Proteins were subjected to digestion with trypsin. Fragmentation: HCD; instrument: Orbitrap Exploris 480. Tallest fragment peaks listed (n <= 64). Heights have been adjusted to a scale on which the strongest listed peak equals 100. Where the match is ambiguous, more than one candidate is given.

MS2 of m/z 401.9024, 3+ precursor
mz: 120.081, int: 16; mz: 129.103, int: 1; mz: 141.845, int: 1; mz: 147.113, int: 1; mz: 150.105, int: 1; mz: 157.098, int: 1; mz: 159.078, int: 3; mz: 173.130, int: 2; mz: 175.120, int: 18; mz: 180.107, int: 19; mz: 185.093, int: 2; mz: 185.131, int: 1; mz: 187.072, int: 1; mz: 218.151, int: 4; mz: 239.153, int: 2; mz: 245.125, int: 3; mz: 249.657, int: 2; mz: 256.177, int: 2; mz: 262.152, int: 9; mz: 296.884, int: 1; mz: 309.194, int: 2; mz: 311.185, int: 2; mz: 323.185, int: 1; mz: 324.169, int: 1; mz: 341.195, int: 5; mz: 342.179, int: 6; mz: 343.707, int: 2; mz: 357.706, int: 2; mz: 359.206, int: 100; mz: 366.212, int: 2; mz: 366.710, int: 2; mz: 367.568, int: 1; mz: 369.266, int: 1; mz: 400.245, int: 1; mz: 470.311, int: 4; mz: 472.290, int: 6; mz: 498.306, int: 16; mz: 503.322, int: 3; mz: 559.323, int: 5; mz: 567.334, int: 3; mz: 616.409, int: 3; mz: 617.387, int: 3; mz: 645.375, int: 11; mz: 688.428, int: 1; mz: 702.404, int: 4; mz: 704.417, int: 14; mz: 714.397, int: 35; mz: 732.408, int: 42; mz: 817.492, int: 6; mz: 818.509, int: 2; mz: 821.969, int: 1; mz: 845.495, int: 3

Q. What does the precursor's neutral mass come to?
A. The calculation (m/z − 1.00728) × 3 returns 1202.685 Da.

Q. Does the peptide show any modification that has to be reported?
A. No, there is none to report.

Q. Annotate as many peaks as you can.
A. 120.08 is immonium F, 157.10 is int PS-CO, 175.12 is y1, 180.11 is y3++, 185.09 is int PS, 239.15 is b2-NH3, 245.13 is y2-NH3, 249.66 is b4++, 256.18 is b2, 262.15 is y2, 341.20 is y3-H2O, 342.18 is y3-NH3, 357.71 is b6-H2O++, 359.21 is y3, 366.71 is b6++, 369.27 is b3, 470.31 is a4, 472.29 is y4, 498.31 is b4, 559.32 is y5, 645.38 is b5, 704.42 is a6, 714.40 is b6-H2O, 732.41 is b6, 817.49 is a7, 845.50 is b7

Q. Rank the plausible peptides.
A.
- VRLEFSIPSR [99%]

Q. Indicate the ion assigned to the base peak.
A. mz=359.206; ion=y3; description=the last 3 residues (PSR), charge 1+

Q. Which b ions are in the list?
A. b2, b3, b4, b5, b6 and b7.